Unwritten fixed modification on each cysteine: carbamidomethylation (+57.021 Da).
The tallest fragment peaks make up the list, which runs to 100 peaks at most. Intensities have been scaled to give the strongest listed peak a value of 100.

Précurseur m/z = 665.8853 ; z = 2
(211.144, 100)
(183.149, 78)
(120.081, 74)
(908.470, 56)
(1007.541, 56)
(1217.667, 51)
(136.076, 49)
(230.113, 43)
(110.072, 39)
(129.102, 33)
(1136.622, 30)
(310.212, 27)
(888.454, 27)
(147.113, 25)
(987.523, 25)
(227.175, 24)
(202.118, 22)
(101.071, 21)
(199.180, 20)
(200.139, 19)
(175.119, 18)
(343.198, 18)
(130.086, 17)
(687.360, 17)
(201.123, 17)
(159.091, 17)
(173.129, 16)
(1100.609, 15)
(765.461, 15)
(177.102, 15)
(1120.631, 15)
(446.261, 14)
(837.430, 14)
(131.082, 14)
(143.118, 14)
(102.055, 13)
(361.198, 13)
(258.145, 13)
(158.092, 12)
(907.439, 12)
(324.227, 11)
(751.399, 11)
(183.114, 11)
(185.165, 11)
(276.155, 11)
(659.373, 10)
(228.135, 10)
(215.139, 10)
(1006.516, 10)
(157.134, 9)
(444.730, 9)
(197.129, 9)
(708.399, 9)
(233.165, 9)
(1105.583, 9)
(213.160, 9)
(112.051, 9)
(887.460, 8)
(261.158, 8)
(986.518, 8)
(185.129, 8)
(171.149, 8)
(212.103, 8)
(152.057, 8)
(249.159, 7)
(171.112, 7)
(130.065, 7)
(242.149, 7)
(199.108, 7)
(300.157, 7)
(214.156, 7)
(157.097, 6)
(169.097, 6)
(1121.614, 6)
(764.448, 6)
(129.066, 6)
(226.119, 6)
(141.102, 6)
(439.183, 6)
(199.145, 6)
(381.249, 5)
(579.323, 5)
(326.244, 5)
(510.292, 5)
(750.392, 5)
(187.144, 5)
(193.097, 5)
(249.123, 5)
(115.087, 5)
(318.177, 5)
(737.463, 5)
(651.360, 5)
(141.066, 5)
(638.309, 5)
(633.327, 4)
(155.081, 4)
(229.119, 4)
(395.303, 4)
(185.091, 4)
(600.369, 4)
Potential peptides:
1. IPLVAEVYGIEK [99%]
Modifications: none
Elemental formula: C63H103N13O18
Intensity explained: 40%
Bond coverage: 9 of 11
Taxon: Mus musculus
Observed mass: 1329.756 Da
Residues the ladder does not order: V7-Y8, G9-I10
Annotated peaks:
102.055 immonium E
129.102 y1-H2O+
130.086 y1-NH3+
136.076 immonium Y
147.113 y1+
183.149 a2+
211.144 b2+
258.145 y2-H2O+
276.155 y2+
300.157 internal-VAE
310.212 internal-PLV
324.227 b3+
381.249 internal-PLVA
446.261 y4+
510.292 internal-PLVAE
708.399 y6+
837.430 y7+
908.470 y8+
1007.541 y9+
1120.631 y10+
1217.667 y11+

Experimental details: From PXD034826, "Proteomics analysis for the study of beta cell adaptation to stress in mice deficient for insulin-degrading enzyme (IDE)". The sample derives from Mus musculus. enzyme=trypsin. Acquisition was done on timsTOF. Multiply charged fragments may be listed at their singly charged m/z, since the data were charge-deconvoluted.